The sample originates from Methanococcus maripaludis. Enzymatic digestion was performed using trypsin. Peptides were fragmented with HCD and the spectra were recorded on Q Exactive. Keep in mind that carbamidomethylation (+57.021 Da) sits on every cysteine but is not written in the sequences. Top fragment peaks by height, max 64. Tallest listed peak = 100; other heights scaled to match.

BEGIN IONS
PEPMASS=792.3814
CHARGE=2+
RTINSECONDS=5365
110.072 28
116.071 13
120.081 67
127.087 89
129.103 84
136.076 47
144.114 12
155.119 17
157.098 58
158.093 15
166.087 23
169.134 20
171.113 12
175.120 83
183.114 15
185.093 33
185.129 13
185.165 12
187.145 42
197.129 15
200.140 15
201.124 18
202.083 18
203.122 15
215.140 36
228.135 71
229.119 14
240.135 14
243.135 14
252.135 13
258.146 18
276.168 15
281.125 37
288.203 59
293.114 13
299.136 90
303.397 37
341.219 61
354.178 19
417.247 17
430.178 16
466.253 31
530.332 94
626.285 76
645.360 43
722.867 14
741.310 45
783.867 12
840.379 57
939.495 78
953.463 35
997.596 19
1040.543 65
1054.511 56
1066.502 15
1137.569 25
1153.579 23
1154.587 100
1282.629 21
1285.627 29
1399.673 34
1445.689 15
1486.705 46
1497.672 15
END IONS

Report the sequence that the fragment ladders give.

Precursor: m/z 792.3814; charge: 2+; neutral mass: 1582.748 Da.

y series read C-terminus first; origin at water plus a proton (19.018):
y1 175.120: +156.102 = R
y2 288.203: +113.083 = L/I
y3 417.247: +129.044 = E
y4 530.332: +113.085 = L/I
y5 645.360: +115.028 = D
y7 939.495: +294.135 = a gap consistent with F + F
y8 1040.543: +101.048 = T
y9 1154.587: +114.044 = N
y10 1285.627: +131.040 = M
y11 1399.673: +114.046 = N
y12 1486.705: +87.032 = S
Between the last y ion and the whole peptide (MH+): 97.05 = P

b series, N-terminal residue first, counted from a proton (1.007):
b2 185.093: +184.086 = a gap that may be P + S (this step gives no order)
b3 299.136: +114.043 = N
b4 430.178: +131.042 = M

What the steps support is PSNMNT{294.135}DLELR; they leave the rest open. Leu and Ile weigh the same, so both are written L.

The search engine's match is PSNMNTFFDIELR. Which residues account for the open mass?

294.135 = FF (calculated 294.137)
Calculated mass 1582.745 Da; observed 1582.748 Da.

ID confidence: 0.99
What each peak is: 175.120: y1; 288.203: y2; 417.247: y3; 530.332: y4; 645.360: y5; 939.495: y7; 1040.543: y8; 1154.587: y9; 1285.627: y10; 1399.673: y11; 1486.705: y12; 185.093: b2; 299.136: b3; 430.178: b4; 158.093: y1-NH3; 1137.569: y9-NH3; 281.125: b3-H2O; 157.098: a2; 783.867: prec-NH3^2; 201.124: internal DI-CO; 202.083: internal SN; 215.140: internal IE-CO; 229.119: internal DI; 243.135: internal IE; 120.081: imm F